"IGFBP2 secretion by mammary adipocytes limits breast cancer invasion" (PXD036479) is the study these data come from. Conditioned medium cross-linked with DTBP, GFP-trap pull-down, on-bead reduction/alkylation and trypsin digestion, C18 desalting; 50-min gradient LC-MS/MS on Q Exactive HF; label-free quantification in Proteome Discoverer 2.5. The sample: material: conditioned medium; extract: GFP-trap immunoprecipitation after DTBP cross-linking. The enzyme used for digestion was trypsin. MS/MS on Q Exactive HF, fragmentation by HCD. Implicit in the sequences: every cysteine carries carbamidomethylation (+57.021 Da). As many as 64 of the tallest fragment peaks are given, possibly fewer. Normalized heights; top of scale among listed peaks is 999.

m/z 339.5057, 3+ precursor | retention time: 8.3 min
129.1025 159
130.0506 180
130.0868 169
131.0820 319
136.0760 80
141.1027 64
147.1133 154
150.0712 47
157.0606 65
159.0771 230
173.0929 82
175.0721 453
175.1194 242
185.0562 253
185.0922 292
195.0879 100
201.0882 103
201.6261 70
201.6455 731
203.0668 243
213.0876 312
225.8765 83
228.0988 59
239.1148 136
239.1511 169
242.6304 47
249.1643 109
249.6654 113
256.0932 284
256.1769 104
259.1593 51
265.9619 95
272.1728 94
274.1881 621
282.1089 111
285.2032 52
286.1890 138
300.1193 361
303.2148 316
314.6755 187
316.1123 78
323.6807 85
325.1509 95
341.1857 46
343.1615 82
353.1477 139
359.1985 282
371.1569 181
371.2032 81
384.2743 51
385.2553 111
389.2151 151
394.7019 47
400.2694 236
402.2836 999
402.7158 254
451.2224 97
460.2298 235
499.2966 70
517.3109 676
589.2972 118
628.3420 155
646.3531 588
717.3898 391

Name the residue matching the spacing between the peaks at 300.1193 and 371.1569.
With a residue mass of 71.0371, alanine (A) matches the gap of 71.0376.

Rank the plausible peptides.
{"PDSAEDVRK": "99%"}

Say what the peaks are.
147.11 y1+, 303.21 y2+, 402.28 y3+, 201.65 y3++, 517.31 y4+, 259.16 y4++, 646.35 y5+, 323.68 y5++, 717.39 y6+, 359.20 y6++, 402.72 y7++, 460.23 y8++, 213.09 b2+, 300.12 b3+, 371.16 b4+, 129.10 y1-H2O+, 130.09 y1-NH3+, 285.20 y2-H2O+, 286.19 y2-NH3+, 384.27 y3-H2O+, 385.26 y3-NH3+, 499.30 y4-H2O+, 628.34 y5-H2O+, 314.68 y5-H2O++, 451.22 y8-H2O++, 282.11 b3-H2O+, 353.15 b4-H2O+, 185.09 a2+, 343.16 a4+, 131.08 internal SA-CO, 159.08 internal SA, 173.09 internal AE-CO, 175.07 internal DS-CO, 185.06 internal DS-H2O, 201.09 internal AE, 203.07 internal DS, 256.18 internal VR, 316.11 internal AED, 371.20 internal DVR

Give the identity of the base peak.
The peak at m/z 402.2836 is the ion y3+, which here means the last 3 residues (VRK), charge 1+.

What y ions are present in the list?
y1, y2, y3, y4, y5, y6, y7 and y8.

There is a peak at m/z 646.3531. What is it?
The peak at m/z 646.3531 is y5+: the last 5 residues (EDVRK), charge 1+.